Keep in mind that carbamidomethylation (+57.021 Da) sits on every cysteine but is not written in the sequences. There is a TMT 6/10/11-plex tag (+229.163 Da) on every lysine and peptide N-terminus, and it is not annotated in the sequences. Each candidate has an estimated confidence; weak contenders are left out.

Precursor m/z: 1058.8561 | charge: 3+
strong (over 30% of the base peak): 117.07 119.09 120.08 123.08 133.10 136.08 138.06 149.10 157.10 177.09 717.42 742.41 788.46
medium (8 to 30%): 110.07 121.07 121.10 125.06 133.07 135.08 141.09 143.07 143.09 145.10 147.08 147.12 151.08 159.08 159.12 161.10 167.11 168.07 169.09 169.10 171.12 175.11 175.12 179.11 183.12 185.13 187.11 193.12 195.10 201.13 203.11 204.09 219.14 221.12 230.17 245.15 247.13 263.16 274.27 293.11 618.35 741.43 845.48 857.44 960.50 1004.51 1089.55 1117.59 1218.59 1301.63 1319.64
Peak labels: 175.12 -> y(1); 742.41 -> y(6); 857.44 -> y(7); 1004.51 -> y(8); 1117.59 -> y(9); 618.35 -> b(4); 717.42 -> b(5); 788.46 -> b(6); 845.48 -> b(7); 960.50 -> b(8); 1089.55 -> b(9); 1218.59 -> b(10); 1319.64 -> b(11); 1301.63 -> b(11)-18; 120.08 -> immonium F; 136.08 -> immonium Y; 230.17 -> cleaved tag
Proposed sequence: TVGMVAGDEETYEVFAELFDPVIQ(deam)ER
Estimated confidence: very likely
Modifications: deamidation on Q24
Molecular formula: C139[13C]4H217N30[15N]O48S
Precursor error: +4.6 ppm
Share of listed intensity explained: 33%
Bonds covered: 13 of 25
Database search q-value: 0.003
Taxon: Mus musculus
Precursor neutral mass: 3173.546 Da
Residues whose order the peaks leave open: T1-M4, Y12-E17, P21-E25

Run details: Species of origin: Mus musculus. Experimental condition: strain: C57BL/6N; material: small intestine; extract: glycopeptide enriched (ZIC-HILIC); sex: 5 male and 5 female mice plus pooled reference in one TMT set. The digesting enzyme was trypsin. The peptide ions were fragmented by HCD; the mass spectrometer was Orbitrap Exploris 240.